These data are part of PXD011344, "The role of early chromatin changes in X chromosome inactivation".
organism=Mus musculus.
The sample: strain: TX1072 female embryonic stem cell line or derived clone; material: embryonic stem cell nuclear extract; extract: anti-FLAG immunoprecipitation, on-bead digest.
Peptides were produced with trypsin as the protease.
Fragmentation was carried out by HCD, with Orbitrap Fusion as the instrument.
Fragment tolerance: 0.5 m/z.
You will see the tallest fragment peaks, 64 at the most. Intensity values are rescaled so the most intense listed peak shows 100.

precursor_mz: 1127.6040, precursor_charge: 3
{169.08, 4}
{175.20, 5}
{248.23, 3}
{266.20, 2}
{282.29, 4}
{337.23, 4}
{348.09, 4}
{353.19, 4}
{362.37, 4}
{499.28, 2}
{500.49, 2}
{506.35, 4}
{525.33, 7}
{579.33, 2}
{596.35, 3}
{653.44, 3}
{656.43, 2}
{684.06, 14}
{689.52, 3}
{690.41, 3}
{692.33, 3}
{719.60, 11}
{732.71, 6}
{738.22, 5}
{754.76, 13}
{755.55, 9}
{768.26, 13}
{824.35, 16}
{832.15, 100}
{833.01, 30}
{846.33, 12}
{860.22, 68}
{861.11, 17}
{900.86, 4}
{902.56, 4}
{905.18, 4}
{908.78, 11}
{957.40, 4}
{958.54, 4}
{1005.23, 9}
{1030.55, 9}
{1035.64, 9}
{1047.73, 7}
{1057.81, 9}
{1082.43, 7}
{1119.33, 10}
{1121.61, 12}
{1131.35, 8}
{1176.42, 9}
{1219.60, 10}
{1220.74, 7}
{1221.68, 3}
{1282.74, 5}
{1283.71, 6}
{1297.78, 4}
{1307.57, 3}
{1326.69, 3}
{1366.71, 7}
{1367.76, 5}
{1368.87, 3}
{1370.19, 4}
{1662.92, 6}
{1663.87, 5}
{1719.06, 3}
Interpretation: LPHSAHASTKPPAAPALAPPSVLSTNVGSVYNTK (99%)
Mods: none
Theoretical neutral mass: 3379.7888 Da
Protein: Partitioning defective 3 homolog (Pard3, Q99NH2)
Residues: 421-454
Protein's organism: Mus musculus
Residues whose order the peaks leave open: L1-P2, S4-A5, H6-T9, P11-A14, P15-L17, P20-V22, L23-S24, T25-V27, G28-V30, T33-K34
Peak identities: y2 at 248.23 | y3 at 362.37 | y4 at 525.33 | y7 at 768.26 | y10 at 1082.43 | y12 at 1282.74 | y16 at 1662.92 | y16^2 at 832.15 | y24^2 at 1176.42 | y32^3 at 1057.81 | b3 at 348.09 | b5 at 506.35 | b9 at 902.56 | b10 at 1030.55 | b14 at 1366.71 | b14^2 at 684.06 | b17^2 at 824.35 | b18 at 1719.06 | b18^2 at 860.22 | b19^2 at 908.78 | b28-H2O^2 at 1326.69 | p-H2O^3 at 1121.61 | b14+i at 1367.76 | y16+i at 1663.87